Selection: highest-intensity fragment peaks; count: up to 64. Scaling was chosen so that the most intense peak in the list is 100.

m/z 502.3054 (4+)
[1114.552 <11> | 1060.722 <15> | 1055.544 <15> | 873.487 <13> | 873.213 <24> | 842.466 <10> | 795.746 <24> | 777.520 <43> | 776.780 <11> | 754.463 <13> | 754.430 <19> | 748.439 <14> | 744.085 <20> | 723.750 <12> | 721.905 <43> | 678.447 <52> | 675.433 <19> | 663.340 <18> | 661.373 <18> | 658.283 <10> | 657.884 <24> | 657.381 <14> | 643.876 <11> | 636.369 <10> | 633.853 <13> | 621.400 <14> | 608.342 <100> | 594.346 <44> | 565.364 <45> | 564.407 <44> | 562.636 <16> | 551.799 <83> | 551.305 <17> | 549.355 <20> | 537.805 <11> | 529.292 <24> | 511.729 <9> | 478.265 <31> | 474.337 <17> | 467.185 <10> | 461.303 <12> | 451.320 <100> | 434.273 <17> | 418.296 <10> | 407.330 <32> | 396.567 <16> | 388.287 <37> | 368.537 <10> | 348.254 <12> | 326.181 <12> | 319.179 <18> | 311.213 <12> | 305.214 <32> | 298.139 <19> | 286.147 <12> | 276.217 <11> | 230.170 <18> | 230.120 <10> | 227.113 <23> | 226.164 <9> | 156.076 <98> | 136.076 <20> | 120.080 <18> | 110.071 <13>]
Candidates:
* [+304.2071]-EHLRDFLVQIK[+304.2071] [0.98]
PTMs: a TMTpro tag on the N-terminus and a TMTpro tag on K11 | Elemental formula: C80[13C]14H154N20[15N]4O23 | Precursor mass error: -2.2 ppm | Backbone bonds with an ion: 6 of 10 | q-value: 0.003 | Protein's organism: Homo sapiens | Measured neutral mass: 2005.192 Da | Order not fixed by the main ion series: E1-D5
Peak assignments: 451.320 -> y(1), 226.164 -> y(1)(2+), 564.407 -> y(2), 478.265 -> b(5)(2+), 319.179 -> b(5)(3+), 551.799 -> b(6)(2+), 608.342 -> b(7)(2+), 657.884 -> b(8)(2+), 721.905 -> b(9)(2+), 675.433 -> y(3)-17, 110.071 -> immonium H, 120.080 -> immonium F, 305.214 -> intact tag

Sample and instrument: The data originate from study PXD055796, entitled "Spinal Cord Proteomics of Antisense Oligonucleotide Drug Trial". The origin of the sample is Homo sapiens. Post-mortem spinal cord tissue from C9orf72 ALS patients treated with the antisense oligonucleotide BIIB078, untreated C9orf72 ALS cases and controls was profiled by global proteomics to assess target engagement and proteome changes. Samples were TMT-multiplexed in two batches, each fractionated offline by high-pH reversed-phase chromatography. The protease used was trypsin. Instrument = Orbitrap Astral; fragmentation = HCD.